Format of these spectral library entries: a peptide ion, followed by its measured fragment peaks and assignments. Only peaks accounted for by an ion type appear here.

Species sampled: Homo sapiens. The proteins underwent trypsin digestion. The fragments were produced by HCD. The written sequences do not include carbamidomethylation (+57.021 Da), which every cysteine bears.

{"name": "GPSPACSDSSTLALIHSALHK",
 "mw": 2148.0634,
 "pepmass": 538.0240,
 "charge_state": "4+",
 "msms": {"110.070": [49, "imm(H)"], "127.086": [47, "a2"], "129.102": [33, "y1-H2O"], "130.086": [20, "y1-NH3"], "133.042": [36, "imm(C(cam))"], "147.113": [38, "y1"], "155.082": [48, "b2"], "185.129": [26, "internal LA"], "187.145": [34, "internal TL-CO"], "203.067": [24, "internal SD"], "215.139": [20, "internal TL"], "242.114": [44, "b3"], "266.162": [21, "y2-H2O"], "284.172": [36, "y2"], "286.177": [25, "internal TLA"], "298.213": [19, "internal LAL"], "329.129": [21, "internal PAC"], "346.696": [32, "y6^2+"], "363.098": [22, "internal CSD"], "403.238": [22, "y7^2+"], "409.220": [33, "internal IHSA"], "410.203": [45, "b5"], "459.780": [22, "y8^2+"], "495.299": [69, "y9^2+"], "531.188": [37, "internal PACSD"], "551.841": [34, "y10^2+"], "555.325": [56, "y5"], "570.235": [25, "b6"], "602.365": [25, "y11^2+"], "674.374": [19, "y6-H2O"], "692.385": [100, "y6"], "772.295": [20, "b8"], "805.469": [56, "y7"], "918.553": [30, "y8"], "989.590": [44, "y9"]}}
Reliability: almost certain

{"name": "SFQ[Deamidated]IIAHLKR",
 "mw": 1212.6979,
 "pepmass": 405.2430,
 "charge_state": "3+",
 "msms": {"110.072": [3, "imm(H)"], "120.082": [27, "imm(F)"], "175.121": [13, "y1"], "199.183": [5, "internal II-CO"], "207.115": [100, "a2"], "215.141": [20, "internal Q[Deamidated]I-CO"], "227.178": [3, "internal II"], "235.110": [12, "b2"], "243.136": [11, "internal Q[Deamidated]I"], "249.125": [4, "internal FQ[Deamidated]-CO"], "277.122": [5, "internal FQ[Deamidated]"], "277.185": [12, "y4^2+"], "303.216": [7, "y2"], "312.703": [20, "y5^2+"], "322.190": [3, "internal IAH"], "369.245": [23, "y6^2+"], "416.303": [13, "y3"], "425.789": [19, "y7^2+"], "490.311": [27, "y8^2+"], "553.361": [20, "y4"], "563.845": [3, "y9^2+"], "624.399": [37, "y5"], "737.484": [23, "y6"]}}
Reliability: almost certain

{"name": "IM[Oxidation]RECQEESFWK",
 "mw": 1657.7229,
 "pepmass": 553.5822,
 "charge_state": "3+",
 "msms": {"101.071": [13, "imm(Q)"], "102.055": [20, "imm(E)"], "120.081": [46, "imm(F)"], "129.102": [31, "y1-H2O"], "130.086": [33, "y1-NH3"], "147.113": [53, "y1"], "159.092": [100, "imm(W)"], "316.166": [9, "y2-NH3"], "333.192": [66, "y2"], "353.655": [9, "b5^2+"], "417.683": [15, "b6^2+"], "468.214": [10, "y7-H2O^2+"], "480.261": [12, "y3"], "482.203": [10, "b7^2+"], "532.252": [11, "p-CH4SO^3+"], "546.267": [12, "b4"], "547.907": [13, "p-NH3^3+"], "567.294": [43, "y4"], "678.322": [15, "y5-H2O"], "691.297": [15, "y10-NH3^2+"], "696.335": [47, "y5"], "699.809": [32, "y10^2+"], "706.301": [19, "b5"], "741.328": [57, "y11-CH4SO^2+"], "764.322": [10, "y11-H2O^2+"], "764.816": [32, "y11-NH3^2+"], "773.327": [81, "y11^2+"], "807.368": [11, "y6-H2O"], "825.377": [35, "y6"], "834.360": [12, "b6"], "936.416": [11, "y7-NH3"]}}
Reliability: almost certain